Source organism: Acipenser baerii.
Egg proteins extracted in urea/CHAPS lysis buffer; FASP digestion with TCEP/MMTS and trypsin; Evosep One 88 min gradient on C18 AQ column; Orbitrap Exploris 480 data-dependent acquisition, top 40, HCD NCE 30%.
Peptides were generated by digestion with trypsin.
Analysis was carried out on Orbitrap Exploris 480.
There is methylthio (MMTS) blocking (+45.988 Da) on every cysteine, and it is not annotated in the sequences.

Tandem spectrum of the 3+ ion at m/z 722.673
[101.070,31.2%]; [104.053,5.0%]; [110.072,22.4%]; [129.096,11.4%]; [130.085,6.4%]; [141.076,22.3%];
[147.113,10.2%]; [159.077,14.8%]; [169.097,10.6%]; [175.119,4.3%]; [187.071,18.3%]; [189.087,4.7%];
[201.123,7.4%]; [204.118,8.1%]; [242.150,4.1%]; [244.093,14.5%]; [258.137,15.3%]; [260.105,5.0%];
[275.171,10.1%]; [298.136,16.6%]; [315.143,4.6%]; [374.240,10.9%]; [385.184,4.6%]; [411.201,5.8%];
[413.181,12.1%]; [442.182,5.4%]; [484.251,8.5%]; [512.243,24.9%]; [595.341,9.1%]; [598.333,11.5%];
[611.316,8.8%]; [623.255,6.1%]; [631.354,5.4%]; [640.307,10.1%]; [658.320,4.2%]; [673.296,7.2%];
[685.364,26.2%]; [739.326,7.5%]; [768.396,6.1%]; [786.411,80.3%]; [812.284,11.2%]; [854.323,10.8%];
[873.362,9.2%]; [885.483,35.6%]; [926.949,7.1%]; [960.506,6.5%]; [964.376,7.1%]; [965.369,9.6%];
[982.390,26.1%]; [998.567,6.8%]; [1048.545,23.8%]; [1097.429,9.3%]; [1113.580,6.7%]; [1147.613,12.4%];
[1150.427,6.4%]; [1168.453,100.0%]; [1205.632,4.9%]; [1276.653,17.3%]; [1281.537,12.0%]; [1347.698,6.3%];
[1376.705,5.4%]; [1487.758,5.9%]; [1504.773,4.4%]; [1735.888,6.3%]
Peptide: ADQDTMQVAADIVTSSHVQK, carrying a sodium ion in place of a proton (+21.982 Da) at an undetermined site
Confidence: high
Source protein: Vitellogenin (EOD39_12989, A0A662YPP2) | Location: 404-423
Fragment annotation: 101.070 -> Imm-Q; 104.053 -> Imm-M; 110.072 -> Imm-H; 130.085 -> y1-NH3; 147.113 -> y1; 159.077 -> a2; 187.071 -> b2; 189.087 -> int(TS); 201.123 -> int(VT); 242.150 -> int(VAA); 244.093 -> int(DQ); 260.105 -> int(MQ); 275.171 -> y2; 374.240 -> y3; 411.201 -> int(SSHV); 413.181 -> int(TSSH); 598.333 -> y5; 685.364 -> y6; 768.396 -> y7-H2O; 786.411 -> y7; 812.284 -> b7; 885.483 -> y8; 964.376 -> b9-H2O; 965.369 -> b9-NH3; 982.390 -> b9; 998.567 -> y9; 1113.580 -> y10; 1168.453 -> b11; 1281.537 -> b12